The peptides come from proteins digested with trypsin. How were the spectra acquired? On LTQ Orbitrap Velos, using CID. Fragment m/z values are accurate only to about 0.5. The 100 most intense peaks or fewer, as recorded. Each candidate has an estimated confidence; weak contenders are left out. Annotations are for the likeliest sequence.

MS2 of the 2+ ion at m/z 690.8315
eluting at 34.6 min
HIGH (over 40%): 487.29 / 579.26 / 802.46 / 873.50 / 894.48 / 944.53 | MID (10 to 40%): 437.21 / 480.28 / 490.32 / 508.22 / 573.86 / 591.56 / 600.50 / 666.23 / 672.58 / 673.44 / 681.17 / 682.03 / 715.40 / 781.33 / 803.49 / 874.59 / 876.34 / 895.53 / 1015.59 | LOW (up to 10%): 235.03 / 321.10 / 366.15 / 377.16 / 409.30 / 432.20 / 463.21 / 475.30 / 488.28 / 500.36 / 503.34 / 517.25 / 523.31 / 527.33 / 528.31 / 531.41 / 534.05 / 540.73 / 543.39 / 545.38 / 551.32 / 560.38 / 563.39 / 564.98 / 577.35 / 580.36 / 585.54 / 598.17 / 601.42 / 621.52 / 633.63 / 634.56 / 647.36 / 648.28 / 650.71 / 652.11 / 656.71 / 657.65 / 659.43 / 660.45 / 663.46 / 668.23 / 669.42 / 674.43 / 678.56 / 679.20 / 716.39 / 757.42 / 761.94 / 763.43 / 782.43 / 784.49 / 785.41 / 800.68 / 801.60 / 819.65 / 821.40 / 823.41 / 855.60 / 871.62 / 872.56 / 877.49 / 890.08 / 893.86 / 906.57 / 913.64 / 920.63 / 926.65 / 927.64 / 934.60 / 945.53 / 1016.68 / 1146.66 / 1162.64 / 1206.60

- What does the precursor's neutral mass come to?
  Result 1379.648 Da; calc: (m/z − 1.00728) × 2.

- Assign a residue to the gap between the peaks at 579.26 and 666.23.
  With a residue mass of 87.03, serine (S) matches the gap of 86.97.

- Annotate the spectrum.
  - b3, 366.15
- a4, 409.30
- b4, 437.21
- a5, 480.28
- y4, 487.29
- y4 iso1, 488.28
- b5-H2O, 490.32
- b5, 508.22
- a6, 551.32
- y11^2, 573.86
- b6, 579.26
- b6 iso1, 580.36
- y5, 600.50
- y5 iso1, 601.42
- b7-H2O, 648.28
- b7, 666.23
- y6, 715.40
- y6 iso1, 716.39
- b8-H2O, 763.43
- b8, 781.33
- b8 iso1, 782.43
- y7-H2O, 784.49
- y7-NH3, 785.41
- y7, 802.46
- y7 iso1, 803.49
- y8, 873.50
- y8 iso1, 874.59
- b9-H2O, 876.34
- b9-H2O iso1, 877.49
- b9, 894.48
- b9 iso1, 895.53
- y9, 944.53
- y9 iso1, 945.53
- y10, 1015.59
- y10 iso1, 1016.68
- y11, 1146.66
- b12, 1206.60

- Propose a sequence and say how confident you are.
  - YAMAAASDLPNTR, 99%

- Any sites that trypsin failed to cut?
  Zero missed sites.

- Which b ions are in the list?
  b3, b4, b5, b6, b7, b8, b9 and b12.